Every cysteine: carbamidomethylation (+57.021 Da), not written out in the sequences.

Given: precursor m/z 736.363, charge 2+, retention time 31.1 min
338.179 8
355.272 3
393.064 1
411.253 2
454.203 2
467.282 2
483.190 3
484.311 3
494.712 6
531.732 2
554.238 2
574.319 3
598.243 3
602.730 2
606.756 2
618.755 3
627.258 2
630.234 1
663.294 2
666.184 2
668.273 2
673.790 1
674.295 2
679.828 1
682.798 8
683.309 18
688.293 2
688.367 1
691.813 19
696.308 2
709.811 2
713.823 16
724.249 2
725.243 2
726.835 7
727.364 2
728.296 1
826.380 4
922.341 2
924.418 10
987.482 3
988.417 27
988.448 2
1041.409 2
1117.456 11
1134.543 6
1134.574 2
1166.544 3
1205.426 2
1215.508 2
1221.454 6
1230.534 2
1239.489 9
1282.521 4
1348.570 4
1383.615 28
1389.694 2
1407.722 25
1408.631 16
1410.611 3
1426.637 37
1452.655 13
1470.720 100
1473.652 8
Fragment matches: 338.18 = y2, 728.30 = y5, 988.42 = y7, 494.71 = y7(2+), 1117.46 = y8, 1230.53 = y9, 355.27 = b3, 484.31 = b4, 1134.54 = b9, 924.42 = y7-64, 1166.54 = y9-64, 467.28 = b4-17, 727.36 = parent-18(2+)
Rank 1: KLLEPYM(ox)QDYR - 0.90
Molecular formula: C66H102N16O20S
Calculated mass: 1470.7177 Da
Share of listed intensity explained: 18%
Backbone bonds with an ion: 5 of 10
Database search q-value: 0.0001
Neutral mass: 1470.711 Da

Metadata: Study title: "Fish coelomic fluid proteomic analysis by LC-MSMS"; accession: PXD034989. Protein cleavage by trypsin. MS instrument: timsTOF Pro.